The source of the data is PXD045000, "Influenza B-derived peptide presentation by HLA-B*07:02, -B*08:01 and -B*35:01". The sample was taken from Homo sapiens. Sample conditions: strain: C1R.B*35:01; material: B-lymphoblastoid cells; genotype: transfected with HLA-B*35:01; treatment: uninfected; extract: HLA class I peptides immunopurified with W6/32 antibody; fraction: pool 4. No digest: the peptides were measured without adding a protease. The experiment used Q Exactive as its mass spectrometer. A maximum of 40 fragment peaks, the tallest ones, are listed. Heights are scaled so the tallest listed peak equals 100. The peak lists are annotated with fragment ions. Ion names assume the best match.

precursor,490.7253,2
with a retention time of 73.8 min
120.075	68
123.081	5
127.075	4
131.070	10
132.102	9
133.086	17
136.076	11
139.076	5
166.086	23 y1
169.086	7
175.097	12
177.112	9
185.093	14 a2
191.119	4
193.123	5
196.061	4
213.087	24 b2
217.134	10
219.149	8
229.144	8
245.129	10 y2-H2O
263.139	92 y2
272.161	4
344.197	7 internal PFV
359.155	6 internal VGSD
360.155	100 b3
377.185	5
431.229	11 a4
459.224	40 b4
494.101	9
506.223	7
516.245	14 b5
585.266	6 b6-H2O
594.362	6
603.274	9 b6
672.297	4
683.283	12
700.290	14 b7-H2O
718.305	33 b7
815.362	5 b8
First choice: DPFVGSDPF
P(correct): 0.98
Mods: none
Chemical formula: C46H61N9O15
Calculated mass: 979.4287 Da
Intensity explained: 63%
Bond coverage: 7 of 8
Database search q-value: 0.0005
Taxon: Homo sapiens
Stretches of unproven order: D1-P2